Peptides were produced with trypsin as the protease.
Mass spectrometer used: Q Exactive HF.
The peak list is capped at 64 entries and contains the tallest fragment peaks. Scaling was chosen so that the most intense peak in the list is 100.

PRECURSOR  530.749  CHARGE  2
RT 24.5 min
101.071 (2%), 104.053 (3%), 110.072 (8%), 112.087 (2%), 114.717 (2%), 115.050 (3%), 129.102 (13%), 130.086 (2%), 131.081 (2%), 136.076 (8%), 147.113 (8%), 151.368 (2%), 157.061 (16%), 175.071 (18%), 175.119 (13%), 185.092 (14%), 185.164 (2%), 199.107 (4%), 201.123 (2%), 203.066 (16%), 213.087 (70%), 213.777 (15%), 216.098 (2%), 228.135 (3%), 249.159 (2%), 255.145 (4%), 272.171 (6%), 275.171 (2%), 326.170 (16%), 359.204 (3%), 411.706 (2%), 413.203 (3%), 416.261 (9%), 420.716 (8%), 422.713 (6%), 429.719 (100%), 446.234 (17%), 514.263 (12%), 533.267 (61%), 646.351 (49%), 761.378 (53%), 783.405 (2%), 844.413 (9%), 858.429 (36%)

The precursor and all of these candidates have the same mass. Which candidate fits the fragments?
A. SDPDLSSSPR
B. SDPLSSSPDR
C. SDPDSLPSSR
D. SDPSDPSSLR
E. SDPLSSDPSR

SDPDLSSSPR, listed as A. The number of matched b and y ions is 10 for A, 6 for B, 7 for C, 5 for D and 7 for E.

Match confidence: secure, 99%
Peak assignments:
175.119  y1 +R
272.171  y2 +P
359.204  y3 +S
446.234  y4 +S
533.267  y5 +S
646.351  y6 +L
761.378  y7 +D
858.429  y8 +P
429.719  y8^2
203.066  b2 +SD
255.145  y2-17
420.716  y8-18^2
175.071  a2
185.092  int. SP
201.123  int. LS
213.087  int. DP
326.170  int. PDL
413.203  int. PDLS
112.087  immonium R-17